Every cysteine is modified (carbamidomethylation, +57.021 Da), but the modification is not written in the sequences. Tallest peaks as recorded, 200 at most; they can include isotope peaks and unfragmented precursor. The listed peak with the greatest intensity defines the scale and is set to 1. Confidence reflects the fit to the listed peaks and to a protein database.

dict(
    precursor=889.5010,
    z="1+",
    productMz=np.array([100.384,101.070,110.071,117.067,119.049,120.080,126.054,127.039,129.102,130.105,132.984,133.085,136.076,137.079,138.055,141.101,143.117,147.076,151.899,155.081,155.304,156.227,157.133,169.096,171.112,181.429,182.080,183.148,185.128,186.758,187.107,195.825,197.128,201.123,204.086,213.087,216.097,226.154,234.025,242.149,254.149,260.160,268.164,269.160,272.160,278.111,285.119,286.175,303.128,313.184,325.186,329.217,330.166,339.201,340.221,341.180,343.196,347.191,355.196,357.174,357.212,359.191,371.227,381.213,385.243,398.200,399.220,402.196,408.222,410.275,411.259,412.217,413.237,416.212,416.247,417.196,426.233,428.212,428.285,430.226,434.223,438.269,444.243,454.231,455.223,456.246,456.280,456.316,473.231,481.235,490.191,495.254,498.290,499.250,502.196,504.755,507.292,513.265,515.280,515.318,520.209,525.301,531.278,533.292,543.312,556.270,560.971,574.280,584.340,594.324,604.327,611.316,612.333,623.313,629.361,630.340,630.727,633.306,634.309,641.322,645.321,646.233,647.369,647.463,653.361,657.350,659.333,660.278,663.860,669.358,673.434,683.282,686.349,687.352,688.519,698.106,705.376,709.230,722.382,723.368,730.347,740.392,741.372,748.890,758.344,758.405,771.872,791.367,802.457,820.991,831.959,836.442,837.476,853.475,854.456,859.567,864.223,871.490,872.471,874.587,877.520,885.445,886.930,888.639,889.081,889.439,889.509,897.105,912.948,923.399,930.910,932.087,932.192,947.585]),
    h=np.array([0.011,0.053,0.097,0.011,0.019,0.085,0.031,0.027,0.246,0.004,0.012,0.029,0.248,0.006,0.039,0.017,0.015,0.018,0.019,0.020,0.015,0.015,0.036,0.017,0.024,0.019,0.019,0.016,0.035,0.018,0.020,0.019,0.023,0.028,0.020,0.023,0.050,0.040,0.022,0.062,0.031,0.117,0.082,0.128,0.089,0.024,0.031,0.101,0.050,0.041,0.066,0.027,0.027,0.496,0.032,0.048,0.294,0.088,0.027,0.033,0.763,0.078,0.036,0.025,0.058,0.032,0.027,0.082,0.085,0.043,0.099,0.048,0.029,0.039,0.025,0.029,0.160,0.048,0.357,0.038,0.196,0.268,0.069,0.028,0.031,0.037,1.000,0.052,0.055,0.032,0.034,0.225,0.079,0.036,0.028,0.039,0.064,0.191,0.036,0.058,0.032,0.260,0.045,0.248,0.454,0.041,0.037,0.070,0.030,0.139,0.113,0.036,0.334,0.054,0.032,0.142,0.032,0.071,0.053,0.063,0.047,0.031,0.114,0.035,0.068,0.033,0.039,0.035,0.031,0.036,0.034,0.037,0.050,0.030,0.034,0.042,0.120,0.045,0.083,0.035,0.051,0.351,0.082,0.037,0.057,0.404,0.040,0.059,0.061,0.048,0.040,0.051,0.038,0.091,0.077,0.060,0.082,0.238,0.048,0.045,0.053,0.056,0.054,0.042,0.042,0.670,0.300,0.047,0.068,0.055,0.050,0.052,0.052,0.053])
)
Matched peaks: 101.070 immonium Q, 143.117 int(AV-CO), 157.133 a2, 169.096 int(VS-H2O), 171.112 int(AV), 185.128 b2, 187.107 int(VS), 216.097 int(SQ), 242.149 y2-H2O, 254.149 int(TAV-H2O), 260.160 y2, 272.160 int(TAV), 285.119 int(SSQ-H2O), 286.175 b3, 303.128 int(SSQ), 329.217 a4, 339.201 b4-H2O, 347.191 y3, 357.212 b4, 359.191 int(TAVS), 385.243 int(LTAV), 402.196 int(VSSQ), 416.212 y4-H2O, 417.196 y4-NH3, 428.285 a5, 434.223 y4, 438.269 b5-H2O, 456.280 b5, 515.280 y5-H2O, 515.318 a6, 525.301 b6-H2O, 533.292 y5, 543.312 b6, 604.327 y6, 612.333 b7-H2O, 630.340 b7, 705.376 y7, 740.392 b8-H2O, 741.372 b8-NH3, 758.405 b8, 871.490 parent-H2O, 872.471 parent-NH3
Possible sequences:
1. ALTAVSSQL 99%
Molecular formula: C38H68N10O14; Precursor mass error: +2.3 ppm; Intensity explained: 48%; Measured neutral mass: 888.494 Da; Stretches of unproven order: A1-L2

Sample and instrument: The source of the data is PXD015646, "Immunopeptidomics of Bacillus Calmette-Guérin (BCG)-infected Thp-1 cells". Experimental condition: organism: Homo sapiens infected with Mycobacterium bovis BCG; strain: THP-1; material: macrophage-like cells (PMA-differentiated); treatment: infection with BCG-GFP; extract: HLA class I-bound peptides (W6/32 immunoprecipitation); fraction: pooled even HPLC fractions. Digestion enzyme: none used. The mass spectrometer used for acquisition was Orbitrap Fusion Lumos.